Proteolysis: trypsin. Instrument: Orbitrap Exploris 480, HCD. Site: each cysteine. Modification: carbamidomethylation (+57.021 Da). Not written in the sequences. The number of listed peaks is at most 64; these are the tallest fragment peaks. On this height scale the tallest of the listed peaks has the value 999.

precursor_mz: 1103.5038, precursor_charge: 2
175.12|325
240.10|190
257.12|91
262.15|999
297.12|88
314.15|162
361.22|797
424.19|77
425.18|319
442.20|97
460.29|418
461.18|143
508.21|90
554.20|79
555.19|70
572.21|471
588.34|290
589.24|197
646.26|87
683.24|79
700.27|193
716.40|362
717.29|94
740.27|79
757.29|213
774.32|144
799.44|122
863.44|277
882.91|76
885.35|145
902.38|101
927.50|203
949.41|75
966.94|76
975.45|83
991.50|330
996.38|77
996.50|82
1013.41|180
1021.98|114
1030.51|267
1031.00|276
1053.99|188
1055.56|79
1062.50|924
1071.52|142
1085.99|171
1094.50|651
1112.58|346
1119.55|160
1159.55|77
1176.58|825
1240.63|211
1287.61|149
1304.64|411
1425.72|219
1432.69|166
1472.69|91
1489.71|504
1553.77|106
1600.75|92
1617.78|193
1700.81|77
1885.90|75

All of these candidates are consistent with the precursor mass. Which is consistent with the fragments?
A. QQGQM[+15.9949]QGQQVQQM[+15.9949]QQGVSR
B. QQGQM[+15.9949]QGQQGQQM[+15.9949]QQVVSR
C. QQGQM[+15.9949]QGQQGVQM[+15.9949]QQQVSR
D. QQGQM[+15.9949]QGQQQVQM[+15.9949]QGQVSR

Answer: B, QQGQM[+15.9949]QGQQGQQM[+15.9949]QQVVSR. Matched b and y ion counts: 17 for A, 23 for B, 18 for C and 17 for D.

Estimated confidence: 99%
What each peak is:
175.12 y1
240.10 b2-NH3
257.12 b2
262.15 y2
297.12 b3-NH3
314.15 b3
361.22 y3
424.19 b4-H2O
425.18 b4-NH3
442.20 b4
460.29 y4
461.18 int. QGQM[+15.9949]
572.21 b5-NH3
588.34 y5
589.24 b5
700.27 b6-NH3
716.40 y6
717.29 b6
757.29 b7-NH3
774.32 b7
799.44 y7-CH4SO
863.44 y7
882.91 y15^2+
885.35 b8-NH3
902.38 b8
927.50 y8-CH4SO
966.94 y17-NH3^2+
975.45 y17^2+
991.50 y8
1013.41 b9-NH3
1055.56 y9-CH4SO
1094.50 precursor-H2O^2+
1112.58 y10-CH4SO
1119.55 y9
1159.55 y10-NH3
1176.58 y10
1240.63 y11-CH4SO
1287.61 y11-NH3
1304.64 y11
1425.72 y13-CH4SO
1432.69 y12
1472.69 y13-NH3
1489.71 y13
1553.77 y14-CH4SO
1600.75 y14-NH3
1617.78 y14
1700.81 y15-CH4SO
1885.90 y17-CH4SO